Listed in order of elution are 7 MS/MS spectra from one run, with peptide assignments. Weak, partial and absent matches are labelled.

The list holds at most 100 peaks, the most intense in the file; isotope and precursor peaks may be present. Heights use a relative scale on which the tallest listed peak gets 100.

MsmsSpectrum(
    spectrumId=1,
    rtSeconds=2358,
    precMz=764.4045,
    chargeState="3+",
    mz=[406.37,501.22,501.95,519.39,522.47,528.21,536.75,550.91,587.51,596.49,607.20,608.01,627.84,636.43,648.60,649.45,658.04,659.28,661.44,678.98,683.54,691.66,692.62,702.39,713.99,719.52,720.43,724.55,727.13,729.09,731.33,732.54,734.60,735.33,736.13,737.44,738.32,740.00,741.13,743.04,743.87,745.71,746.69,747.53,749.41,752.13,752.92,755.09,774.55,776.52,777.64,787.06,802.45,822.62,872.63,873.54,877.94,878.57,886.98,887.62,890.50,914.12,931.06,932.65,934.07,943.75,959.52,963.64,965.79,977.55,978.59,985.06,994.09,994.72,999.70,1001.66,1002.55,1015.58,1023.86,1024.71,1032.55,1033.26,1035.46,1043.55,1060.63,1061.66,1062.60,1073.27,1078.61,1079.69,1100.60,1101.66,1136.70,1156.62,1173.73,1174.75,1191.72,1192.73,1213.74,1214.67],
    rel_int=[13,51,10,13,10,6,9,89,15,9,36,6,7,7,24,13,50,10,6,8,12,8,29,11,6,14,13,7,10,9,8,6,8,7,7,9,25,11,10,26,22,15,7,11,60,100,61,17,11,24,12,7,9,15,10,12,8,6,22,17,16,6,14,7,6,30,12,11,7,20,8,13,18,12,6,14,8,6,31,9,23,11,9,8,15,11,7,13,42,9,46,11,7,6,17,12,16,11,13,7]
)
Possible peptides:
1. (cam)-AVIERFNNVLTSNGAEITGTK (low)
2. AVIE(cam)RFNNVLTSNGAEITGTK (very low)
Precursor neutral mass: 2290.192 Da
Labelled peaks (best match):
550.91 b9(2+)
501.22 b8(2+)
658.04 b11(2+)
1100.60 b9
1078.61 y11
607.20 b10(2+)
943.75 b17(2+)
776.52 y8
1032.55 y19(2+)
886.98 b16(2+)
977.55 y10
994.09 b18(2+)
887.62 b7
1191.72 y12
890.50 y9
822.62 b15(2+)
719.52 y7
1001.66 b8
406.37 y4
1213.74 b10
519.39 y5
1073.27 b20(2+) or y20-18(2+)
777.64 y8 iso1
873.54 y9-17
1192.73 y12 iso1
1101.66 b9 iso1
596.49 y12(2+)
1079.69 y11 iso1
1002.55 b8 iso1
978.59 y10 iso1
1214.67 b10 iso1
787.06 b14(2+)

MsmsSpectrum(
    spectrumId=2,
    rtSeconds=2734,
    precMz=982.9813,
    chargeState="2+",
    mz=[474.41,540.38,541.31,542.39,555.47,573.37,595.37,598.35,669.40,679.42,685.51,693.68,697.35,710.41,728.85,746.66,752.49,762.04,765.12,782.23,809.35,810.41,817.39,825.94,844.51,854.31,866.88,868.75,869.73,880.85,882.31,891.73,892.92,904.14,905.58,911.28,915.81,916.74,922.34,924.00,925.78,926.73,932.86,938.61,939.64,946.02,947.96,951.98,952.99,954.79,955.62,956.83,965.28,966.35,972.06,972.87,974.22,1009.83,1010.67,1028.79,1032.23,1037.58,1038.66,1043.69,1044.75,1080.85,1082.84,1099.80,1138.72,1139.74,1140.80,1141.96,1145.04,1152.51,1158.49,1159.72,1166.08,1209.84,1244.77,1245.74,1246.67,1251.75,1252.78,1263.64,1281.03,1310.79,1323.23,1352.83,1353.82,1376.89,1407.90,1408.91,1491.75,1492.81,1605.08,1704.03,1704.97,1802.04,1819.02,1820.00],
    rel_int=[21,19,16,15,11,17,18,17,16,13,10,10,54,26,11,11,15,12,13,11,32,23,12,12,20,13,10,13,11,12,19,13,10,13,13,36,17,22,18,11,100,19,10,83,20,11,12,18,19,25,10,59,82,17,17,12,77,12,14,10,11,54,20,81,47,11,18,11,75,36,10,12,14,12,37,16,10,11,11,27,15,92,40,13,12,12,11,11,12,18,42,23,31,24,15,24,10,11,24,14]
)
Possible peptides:
1. DSLQEFSN(deam)ANRLDLVDK (high)
Precursor error: -0.3 ppm | Matched intensity: 30% | Backbone bonds with an ion: 11 of 16 | Precursor neutral mass: 1963.948 Da
Labelled peaks:
925.78 y16(2+)
1043.69 y9
974.22 p-18(2+)
697.35 y12(2+)
1044.75 y9 iso1
1158.49 y10
1491.75 b13
1245.74 y11
1819.02 b16
1704.03 b15
1492.81 b13 iso1
474.41 y4
882.31 y15(2+)
922.34 b8
1376.89 b12
573.37 b5
1820.00 b16 iso1
1263.64 b11
555.47 b5-18
1704.97 b15 iso1
685.51 y6-17

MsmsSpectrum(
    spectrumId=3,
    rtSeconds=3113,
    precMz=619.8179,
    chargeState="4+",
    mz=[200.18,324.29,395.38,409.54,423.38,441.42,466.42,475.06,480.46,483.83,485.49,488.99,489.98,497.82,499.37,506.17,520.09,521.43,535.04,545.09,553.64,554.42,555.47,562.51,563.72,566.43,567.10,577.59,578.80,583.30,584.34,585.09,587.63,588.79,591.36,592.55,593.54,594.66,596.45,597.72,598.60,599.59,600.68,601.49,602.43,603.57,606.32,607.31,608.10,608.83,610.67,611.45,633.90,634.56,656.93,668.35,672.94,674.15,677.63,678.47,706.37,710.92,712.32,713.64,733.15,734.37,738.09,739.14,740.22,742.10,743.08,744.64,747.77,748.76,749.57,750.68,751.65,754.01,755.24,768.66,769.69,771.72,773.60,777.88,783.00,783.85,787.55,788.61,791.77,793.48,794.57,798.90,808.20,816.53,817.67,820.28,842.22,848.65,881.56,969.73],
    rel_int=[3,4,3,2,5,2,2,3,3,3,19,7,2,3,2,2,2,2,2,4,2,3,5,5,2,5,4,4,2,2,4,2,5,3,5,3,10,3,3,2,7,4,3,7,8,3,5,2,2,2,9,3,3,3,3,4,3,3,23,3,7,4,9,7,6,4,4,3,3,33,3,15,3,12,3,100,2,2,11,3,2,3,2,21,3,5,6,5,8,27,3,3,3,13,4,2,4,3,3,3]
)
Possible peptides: unknown
Precursor neutral mass: 2475.242 Da

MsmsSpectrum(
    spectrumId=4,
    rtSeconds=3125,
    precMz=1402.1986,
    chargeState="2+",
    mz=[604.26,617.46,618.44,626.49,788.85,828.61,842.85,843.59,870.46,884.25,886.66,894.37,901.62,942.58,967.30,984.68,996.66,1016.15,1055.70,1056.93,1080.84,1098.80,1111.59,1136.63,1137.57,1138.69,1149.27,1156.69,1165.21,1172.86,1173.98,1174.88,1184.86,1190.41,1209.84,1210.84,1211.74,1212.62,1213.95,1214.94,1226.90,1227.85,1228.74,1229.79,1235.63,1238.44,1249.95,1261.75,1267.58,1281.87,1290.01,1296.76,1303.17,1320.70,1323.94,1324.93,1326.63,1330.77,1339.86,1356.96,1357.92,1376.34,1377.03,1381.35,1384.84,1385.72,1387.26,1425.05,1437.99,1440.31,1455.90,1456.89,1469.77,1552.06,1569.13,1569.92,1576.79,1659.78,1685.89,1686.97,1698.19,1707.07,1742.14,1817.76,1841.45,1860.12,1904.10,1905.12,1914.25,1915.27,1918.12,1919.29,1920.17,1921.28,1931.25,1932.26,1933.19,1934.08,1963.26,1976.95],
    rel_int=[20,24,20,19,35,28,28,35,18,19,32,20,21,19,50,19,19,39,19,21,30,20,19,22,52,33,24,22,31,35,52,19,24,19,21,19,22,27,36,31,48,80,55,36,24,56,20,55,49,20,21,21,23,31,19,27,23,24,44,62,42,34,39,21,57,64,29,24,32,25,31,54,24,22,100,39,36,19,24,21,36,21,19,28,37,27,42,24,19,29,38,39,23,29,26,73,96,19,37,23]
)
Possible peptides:
1. SLEEGQEVSFEIVEGNRGPQASN(deam)VVK (very low)
2. SLEEGQEVSFEIVEGN(deam)RGPQASNVVK (very low)
3. SLEEGQEVSFEIVEGNRGPQ(deam)ASNVVK (very low)
Precursor neutral mass: 2802.383 Da
Labelled peaks (best match):
1569.13 y15
1227.85 y12
1932.26 y18
1356.96 y13
1228.74 y12 iso1
1904.10 b17
1357.92 y13 iso1
1698.19 y16
843.59 y8
1455.90 y14
1080.84 y20(2+)
1905.12 b17 iso1
1330.77 b12-18
1235.63 b11
1552.06 y15-17
1209.84 y12-18
1056.93 y10
626.49 b6-18
942.58 b9-17

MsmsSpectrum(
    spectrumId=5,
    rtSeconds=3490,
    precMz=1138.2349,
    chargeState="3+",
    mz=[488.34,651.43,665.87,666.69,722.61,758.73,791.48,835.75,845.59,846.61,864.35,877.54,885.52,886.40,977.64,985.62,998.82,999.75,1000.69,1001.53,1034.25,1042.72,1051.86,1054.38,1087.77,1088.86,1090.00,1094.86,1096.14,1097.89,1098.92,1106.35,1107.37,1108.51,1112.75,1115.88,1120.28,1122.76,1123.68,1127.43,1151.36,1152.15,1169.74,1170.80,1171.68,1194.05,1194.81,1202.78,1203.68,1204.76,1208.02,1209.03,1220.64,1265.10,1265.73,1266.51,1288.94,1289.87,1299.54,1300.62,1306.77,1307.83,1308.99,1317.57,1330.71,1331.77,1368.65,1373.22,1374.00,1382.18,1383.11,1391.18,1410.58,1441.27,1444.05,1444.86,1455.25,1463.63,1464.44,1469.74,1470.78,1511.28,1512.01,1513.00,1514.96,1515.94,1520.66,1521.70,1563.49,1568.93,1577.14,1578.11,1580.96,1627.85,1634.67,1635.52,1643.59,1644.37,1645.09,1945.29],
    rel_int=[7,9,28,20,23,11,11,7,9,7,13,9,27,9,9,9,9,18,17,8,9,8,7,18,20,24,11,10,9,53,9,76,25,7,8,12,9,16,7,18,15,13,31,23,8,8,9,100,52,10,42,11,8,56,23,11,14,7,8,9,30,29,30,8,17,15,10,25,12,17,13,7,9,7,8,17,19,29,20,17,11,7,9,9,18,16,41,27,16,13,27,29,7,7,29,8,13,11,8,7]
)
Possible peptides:
1. YNQLLRIE(cam)DQLAETAQYHGINSFYNLNK (very low)
2. (cam)-YNQLLRIEDQLAETAQYHGINSFYNLNK (very low)
3. YNQLLRIED(cam)QLAETAQYHGINSFYNLNK (very low)
Precursor neutral mass: 3411.683 Da
Labelled peaks (best match):
1202.78 b9
1106.35 y19(2+)
1265.10 b21(2+)
1203.68 b9 iso1
1208.02 b20(2+)
1520.66 b25(2+)
1169.74 y10
1306.77 y11
1463.63 b24(2+)
1307.83 y11 iso1
665.87 b10(2+)
885.52 y7
1577.14 b26(2+)
1170.80 y10 iso1
722.61 b11(2+)
1087.77 b8
1054.38 b17(2+)
1514.96 b12
999.75 y8
1469.74 y12
1330.71 b10
1515.94 b12 iso1
1122.76 b18(2+)
1331.77 b10 iso1
1151.36 b19(2+)
1470.78 y12 iso1
651.43 y5
985.62 y17(2+)
886.40 y7 iso1
1112.75 y9
1444.05 b11
1580.96 y13-17
1051.86 b26(3+)
1511.28 b25-18(2+)
1391.18 y23(2+)
488.34 y4

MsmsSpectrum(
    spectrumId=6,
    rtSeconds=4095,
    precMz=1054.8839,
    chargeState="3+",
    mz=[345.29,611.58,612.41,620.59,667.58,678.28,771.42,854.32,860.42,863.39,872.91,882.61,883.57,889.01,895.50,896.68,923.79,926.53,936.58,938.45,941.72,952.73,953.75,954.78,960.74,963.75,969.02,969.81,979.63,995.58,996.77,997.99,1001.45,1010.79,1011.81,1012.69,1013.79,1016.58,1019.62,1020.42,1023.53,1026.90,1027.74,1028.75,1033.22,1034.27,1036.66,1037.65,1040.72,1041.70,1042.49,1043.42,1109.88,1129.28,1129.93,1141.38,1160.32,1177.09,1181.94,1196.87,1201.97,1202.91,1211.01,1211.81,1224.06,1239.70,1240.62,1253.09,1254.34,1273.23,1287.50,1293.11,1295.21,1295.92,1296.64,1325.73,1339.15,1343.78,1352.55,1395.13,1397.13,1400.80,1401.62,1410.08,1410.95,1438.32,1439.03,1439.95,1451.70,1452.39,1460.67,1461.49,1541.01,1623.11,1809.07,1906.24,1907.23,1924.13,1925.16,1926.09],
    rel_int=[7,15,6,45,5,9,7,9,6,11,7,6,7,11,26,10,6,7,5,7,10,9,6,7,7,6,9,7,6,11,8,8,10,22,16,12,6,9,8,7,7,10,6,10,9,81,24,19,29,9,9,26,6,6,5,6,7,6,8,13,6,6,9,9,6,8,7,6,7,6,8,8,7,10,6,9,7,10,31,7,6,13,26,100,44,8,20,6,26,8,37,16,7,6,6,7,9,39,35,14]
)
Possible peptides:
1. EQ(deam)IEQAVRQILEAIGEDPNREGLLDTPK (very low)
2. EQIEQ(deam)AVRQILEAIGEDPNREGLLDTPK (very low)
3. EQIEQAVRQ(deam)ILEAIGEDPNREGLLDTPK (very low)
Precursor neutral mass: 3161.630 Da
Labelled peaks (best match):
1410.08 b25(2+)
620.59 y11(2+)
1924.13 b17
1460.67 b26(2+)
1925.16 b17 iso1
1352.55 b24(2+)
1040.72 y19(2+)
1451.70 b26-18(2+)
1010.79 y9-18
1439.03 b12
1011.81 y9-18 iso1
611.58 b5-18 or y11-18(2+)
1196.87 b10
1400.80 b25-18(2+)
863.39 y16(2+)
1295.92 b23(2+)
1028.75 y9
854.32 y16-18(2+)
1211.01 b21(2+)
678.28 y12(2+)
345.29 y3
1541.01 y14
1439.95 b12 iso1
1623.11 b14
1809.07 b16

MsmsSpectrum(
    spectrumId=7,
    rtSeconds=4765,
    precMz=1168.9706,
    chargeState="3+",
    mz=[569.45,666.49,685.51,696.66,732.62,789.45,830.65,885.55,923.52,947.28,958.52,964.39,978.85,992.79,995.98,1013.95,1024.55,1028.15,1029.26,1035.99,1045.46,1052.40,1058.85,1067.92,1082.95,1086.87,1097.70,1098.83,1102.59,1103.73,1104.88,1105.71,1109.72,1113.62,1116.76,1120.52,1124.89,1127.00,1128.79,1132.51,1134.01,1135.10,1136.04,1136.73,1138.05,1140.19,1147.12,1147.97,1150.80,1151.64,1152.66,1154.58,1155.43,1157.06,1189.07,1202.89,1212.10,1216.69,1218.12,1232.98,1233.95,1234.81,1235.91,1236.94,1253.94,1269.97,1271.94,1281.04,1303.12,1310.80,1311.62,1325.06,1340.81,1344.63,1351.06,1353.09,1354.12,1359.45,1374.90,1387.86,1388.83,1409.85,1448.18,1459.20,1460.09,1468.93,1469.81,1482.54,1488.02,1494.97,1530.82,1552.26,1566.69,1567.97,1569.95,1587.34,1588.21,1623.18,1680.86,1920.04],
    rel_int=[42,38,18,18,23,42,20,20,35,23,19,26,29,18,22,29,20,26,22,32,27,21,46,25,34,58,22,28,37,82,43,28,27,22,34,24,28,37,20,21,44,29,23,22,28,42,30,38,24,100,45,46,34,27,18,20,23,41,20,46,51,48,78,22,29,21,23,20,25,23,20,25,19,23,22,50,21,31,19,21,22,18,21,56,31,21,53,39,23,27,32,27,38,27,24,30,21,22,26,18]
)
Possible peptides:
1. QAGVPIVPGSQGIIENVEEAVSLANEIGYPVIIK with an M+1 precursor (low)
2. Q(deam)AGVPIVPGSQGIIENVEEAVSLANEIGYPVIIK (very low)
Precursor neutral mass: 3503.890 Da (M+1 peak)
Labelled peaks (best match):
1235.91 y23(2+)
1459.20 b29-18(2+)
1469.81 y28(2+)
789.45 y7
569.45 y5
1216.69 y11
1566.69 b31(2+)
1150.80 y21(2+)
1569.95 y15-17
732.62 y6
1623.18 b32(2+)
830.65 b17(2+)
885.55 y8-17

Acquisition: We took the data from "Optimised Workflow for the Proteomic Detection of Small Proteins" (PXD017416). The biological material was derived from Bacillus subtilis subsp. subtilis str. 168. Protein cleavage by trypsin. Fragmentation = CID. The fragment scans are low resolution (about ±0.5 m/z).